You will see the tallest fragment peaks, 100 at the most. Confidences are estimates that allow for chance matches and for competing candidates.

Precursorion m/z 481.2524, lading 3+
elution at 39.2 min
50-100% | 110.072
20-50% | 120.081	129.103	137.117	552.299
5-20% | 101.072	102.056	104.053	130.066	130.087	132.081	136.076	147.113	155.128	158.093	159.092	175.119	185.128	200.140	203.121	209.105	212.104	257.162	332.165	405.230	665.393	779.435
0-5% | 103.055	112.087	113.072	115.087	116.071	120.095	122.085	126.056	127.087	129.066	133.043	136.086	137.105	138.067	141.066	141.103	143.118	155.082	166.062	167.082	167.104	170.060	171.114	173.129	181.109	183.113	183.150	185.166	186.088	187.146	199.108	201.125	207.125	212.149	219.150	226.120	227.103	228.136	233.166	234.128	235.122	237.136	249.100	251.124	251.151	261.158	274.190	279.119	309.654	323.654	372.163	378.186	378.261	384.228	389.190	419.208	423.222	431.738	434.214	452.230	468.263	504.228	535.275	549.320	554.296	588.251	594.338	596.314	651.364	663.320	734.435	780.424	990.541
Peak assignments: immonium M 104.053; immonium H 110.072; immonium R-NH3 112.087; immonium F 120.081; y1-NH3+ 158.093; y1+ 175.119; a2+ 181.109; int. AK 200.140; y3++ 203.121; b2+ 209.105; int. PN 212.104; int. NL 228.136; int. FM-CO 251.124; y2-NH3+ 257.162; y2+ 274.190; int. FM 279.119; b6-NH3++ 323.654; b6++ 332.165; int. FMV 378.186; b7++ 389.190; y3+ 405.230; b4-H2O+ 434.214; b4+ 452.230; y4-NH3+ 535.275; y4+ 552.299; b6+ 663.320; y5+ 665.393; y6+ 779.435; y8+ 990.541
ID: HAKDPNNLFMVR (99%)
Elemental formula: C63H100N20O17S
Intensity explained: 49%
Source protein: 26S proteasome non-ATPase regulatory subunit 2 (PSMD2, Q13200)
Position in protein: 752-763
Observed mass: 1440.735 Da
Order not fixed by the main ion series: H1-A2, K3-D4, P5-N6

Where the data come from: The sample originates from Homo sapiens. Sample conditions: material: cultured colon cancer cells; method: Q Exactive LC-MS/MS. Fragmented using HCD.